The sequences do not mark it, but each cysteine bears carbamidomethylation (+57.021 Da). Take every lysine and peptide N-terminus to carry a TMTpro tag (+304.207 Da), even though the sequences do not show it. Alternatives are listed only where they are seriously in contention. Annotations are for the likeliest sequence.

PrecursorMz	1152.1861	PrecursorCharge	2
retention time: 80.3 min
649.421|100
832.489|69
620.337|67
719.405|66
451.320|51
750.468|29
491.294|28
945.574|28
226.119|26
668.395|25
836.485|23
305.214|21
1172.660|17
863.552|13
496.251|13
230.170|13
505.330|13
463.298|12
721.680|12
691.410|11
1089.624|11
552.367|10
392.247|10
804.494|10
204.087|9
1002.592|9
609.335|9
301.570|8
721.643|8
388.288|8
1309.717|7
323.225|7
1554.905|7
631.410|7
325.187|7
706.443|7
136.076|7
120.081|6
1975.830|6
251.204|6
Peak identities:
451.320: y1 +K
552.367: y2 +T
649.421: y3 +P
750.468: y4 +T
863.552: y5 +L
491.294: b1 +W
620.337: b2 +E
719.405: b3 +V
832.489: b4 +L
945.574: b5 +I
1002.592: b6 +G
1089.624: b7 +S
631.410: y3-H2O
1172.660: b8-H2O
1309.717: b9-H2O
463.298: a1
691.410: a3
804.494: a4
305.214: tag ion
Top hit: WEVLIGSTHILTPTK [0.99]
Formula: C95[13C]14H177N21[15N]4O28 | Calculated monoisotopic mass: 2302.3546 Da | Matched intensity: 71% | Cleavages seen: 12 of 14 | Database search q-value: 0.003 | Protein's organism: Rattus norvegicus | Neutral mass: 2302.358 Da

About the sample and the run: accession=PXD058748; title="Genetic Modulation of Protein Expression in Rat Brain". The sample analysed here came from Rattus norvegicus. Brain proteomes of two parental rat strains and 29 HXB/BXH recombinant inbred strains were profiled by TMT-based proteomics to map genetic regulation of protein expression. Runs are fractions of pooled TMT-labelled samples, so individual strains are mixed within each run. Experimental condition: material: whole brain. Digestion protease: trypsin. MS/MS on Orbitrap Fusion, fragmentation by HCD.